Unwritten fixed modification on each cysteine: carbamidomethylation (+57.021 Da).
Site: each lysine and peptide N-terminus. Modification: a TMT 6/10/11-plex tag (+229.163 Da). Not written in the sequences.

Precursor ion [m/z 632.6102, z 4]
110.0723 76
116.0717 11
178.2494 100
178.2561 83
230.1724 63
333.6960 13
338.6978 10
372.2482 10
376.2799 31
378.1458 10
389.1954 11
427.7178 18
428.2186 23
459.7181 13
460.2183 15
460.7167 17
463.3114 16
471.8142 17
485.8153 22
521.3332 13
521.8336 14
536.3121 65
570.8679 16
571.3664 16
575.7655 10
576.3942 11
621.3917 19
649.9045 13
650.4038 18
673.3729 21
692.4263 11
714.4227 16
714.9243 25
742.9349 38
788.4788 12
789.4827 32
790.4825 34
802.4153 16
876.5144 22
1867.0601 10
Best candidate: TKPGQAVTGEGIQEHCK, 0.99
Modifications: only the fixed ones
Calculated mass: 2526.3833 Da
Error: +11.2 ppm
Intensity explained: 51%
Cleavages seen: 11 of 16
Precursor neutral mass: 2526.412 Da
Ions assigned: 376.2799: y1 | 536.3121: y2 | 673.3729: y3 | 802.4153: y4 | 485.8153: b5 2+ | 521.3332: b6 2+ | 570.8679: b7 2+ | 621.3917: b8 2+ | 649.9045: b9 2+ | 714.4227: b10 2+ | 742.9349: b11 2+ | 428.2186: int(EGIQ) | 110.0723: imm H | 230.1724: cleaved tag | 521.8336: b6 2+ M+1 | 571.3664: b7 2+ M+1 | 650.4038: b9 2+ M+1 | 714.9243: b10 2+ M+1

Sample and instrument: The biological material was derived from Desulfitobacterium hafniense DCB-2. Sample details: strain: DCB-2; material: cells; extract: OFF-Gel peptide fraction; fraction: 09. Proteolytic enzyme: trypsin. Instrument and fragmentation method: Orbitrap Fusion Lumos, HCD.